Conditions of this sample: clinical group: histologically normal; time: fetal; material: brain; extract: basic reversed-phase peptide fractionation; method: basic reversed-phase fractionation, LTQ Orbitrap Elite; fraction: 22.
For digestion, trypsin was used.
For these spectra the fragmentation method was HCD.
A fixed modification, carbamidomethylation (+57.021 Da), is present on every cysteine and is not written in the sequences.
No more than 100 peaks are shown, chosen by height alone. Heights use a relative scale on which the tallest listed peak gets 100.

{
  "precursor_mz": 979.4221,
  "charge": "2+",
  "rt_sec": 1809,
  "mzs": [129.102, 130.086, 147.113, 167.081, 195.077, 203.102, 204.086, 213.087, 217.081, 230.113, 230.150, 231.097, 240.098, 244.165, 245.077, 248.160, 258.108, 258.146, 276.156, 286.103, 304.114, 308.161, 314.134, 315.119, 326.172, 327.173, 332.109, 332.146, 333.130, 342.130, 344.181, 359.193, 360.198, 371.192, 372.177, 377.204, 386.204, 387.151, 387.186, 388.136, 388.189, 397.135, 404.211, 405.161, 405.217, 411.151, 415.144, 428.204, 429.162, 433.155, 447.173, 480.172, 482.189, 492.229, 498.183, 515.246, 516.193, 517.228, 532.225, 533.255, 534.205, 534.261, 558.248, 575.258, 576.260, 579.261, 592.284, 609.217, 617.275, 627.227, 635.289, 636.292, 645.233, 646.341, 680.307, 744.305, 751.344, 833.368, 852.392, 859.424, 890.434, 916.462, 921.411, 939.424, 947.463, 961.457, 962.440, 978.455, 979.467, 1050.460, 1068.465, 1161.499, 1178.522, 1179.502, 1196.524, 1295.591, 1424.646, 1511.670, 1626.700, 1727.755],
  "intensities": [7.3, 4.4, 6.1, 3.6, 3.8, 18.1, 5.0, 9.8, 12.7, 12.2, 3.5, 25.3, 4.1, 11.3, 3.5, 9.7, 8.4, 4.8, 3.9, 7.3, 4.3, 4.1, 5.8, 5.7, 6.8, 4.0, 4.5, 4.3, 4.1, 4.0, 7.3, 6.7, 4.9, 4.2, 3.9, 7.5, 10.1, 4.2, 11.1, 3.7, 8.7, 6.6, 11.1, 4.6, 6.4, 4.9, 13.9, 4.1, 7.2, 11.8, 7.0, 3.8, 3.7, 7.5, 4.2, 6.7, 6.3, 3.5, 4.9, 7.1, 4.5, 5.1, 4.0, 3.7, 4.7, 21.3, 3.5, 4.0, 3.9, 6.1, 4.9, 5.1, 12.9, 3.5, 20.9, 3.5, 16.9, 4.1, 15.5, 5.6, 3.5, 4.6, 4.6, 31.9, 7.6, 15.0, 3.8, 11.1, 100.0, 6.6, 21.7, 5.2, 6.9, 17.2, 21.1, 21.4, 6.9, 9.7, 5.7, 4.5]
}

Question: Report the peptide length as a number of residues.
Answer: Length: 18 residues.

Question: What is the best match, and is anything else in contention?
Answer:
#1 TQ(deam)TDSEVQESTATSDETK (99%)

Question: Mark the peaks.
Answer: 129.102 y1-H2O, 130.086 y1-NH3, 147.113 y1, 203.102 a2, 213.087 b2-H2O, 217.081 internal TD, 230.113 internal QE-CO, 230.150 y2-H2O, 231.097 b2, 240.098 internal QE-H2O, 245.077 internal DE, 248.160 y2, 258.108 internal QE, 286.103 internal TDS-H2O, 304.114 internal TDS, 314.134 b3-H2O, 315.119 b3-NH3, 332.109 internal DSE, 332.146 b3, 359.193 y3-H2O, 377.204 y3, 429.162 b4-H2O, 433.155 internal Q(deam)TDS, 447.173 b4, 492.229 y4, 516.193 b5-H2O, 534.205 b5, 579.261 y5, 645.233 b6-H2O, 680.307 y6, 744.305 b7-H2O, 751.344 y7, 852.392 y8, 921.411 y9-H2O, 939.424 y9, 1050.460 y10-H2O, 1068.465 y10, 1178.522 y11-H2O, 1179.502 y11-NH3, 1196.524 y11, 1295.591 y12, 1424.646 y13, 1511.670 y14, 1626.700 y15, 1727.755 y16

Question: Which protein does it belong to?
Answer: Ankyrin-2 (ANK2, Q01484), residues 2363 to 2380.

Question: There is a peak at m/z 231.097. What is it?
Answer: m/z 231.097 = b2; the first 2 residues (TQ), charge 1+.

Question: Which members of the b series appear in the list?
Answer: b2, b3, b4 and b5.

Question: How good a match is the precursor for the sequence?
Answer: Theory gives m/z 979.4215; the error is then +0.7 ppm.